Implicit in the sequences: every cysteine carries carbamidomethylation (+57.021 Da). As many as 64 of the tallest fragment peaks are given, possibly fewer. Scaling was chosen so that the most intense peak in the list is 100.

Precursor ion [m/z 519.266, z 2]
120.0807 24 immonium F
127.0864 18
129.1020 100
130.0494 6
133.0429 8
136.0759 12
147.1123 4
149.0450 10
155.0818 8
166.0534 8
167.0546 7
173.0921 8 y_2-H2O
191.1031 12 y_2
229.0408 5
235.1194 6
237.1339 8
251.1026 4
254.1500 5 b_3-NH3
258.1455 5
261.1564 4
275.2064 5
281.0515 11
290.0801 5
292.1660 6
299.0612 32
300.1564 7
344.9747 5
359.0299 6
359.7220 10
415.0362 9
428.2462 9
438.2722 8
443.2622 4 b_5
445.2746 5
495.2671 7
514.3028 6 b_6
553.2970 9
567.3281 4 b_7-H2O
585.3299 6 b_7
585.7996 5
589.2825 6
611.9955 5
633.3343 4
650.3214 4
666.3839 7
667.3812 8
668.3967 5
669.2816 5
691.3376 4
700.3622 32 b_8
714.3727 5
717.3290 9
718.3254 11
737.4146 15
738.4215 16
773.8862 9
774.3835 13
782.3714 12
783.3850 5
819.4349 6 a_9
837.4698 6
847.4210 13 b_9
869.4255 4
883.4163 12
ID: KAATAAADFTA
Match probability: 99%
Modifications: none | Elemental formula: C45H72N12O16 | Protein: Serine-threonine kinase receptor-associated protein (STRAP, Q9Y3F4) | Organism: Homo sapiens | Observed mass: 1036.517 Da | Residues whose order the peaks leave open: K1-A5, T10-A11
Further peaks fit a co-eluting peptide: KEAVCEVALDYKK, 3+, precursor 518.27. Ions: y_1 147.1123, b_2 258.1455, y_2 275.2064, y_3 438.2722, y_4 553.2970, y_5 666.3839, b_6 717.3290, y_6 737.4146

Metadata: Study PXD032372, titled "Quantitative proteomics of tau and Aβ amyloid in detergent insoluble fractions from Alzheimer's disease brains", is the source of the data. The sample under study is from Homo sapiens. Sample details: material: frontal cortex; clinical group: Alzheimer's disease. Proteolysis was carried out with Lys-N. How were the spectra acquired? On Orbitrap Eclipse, using HCD.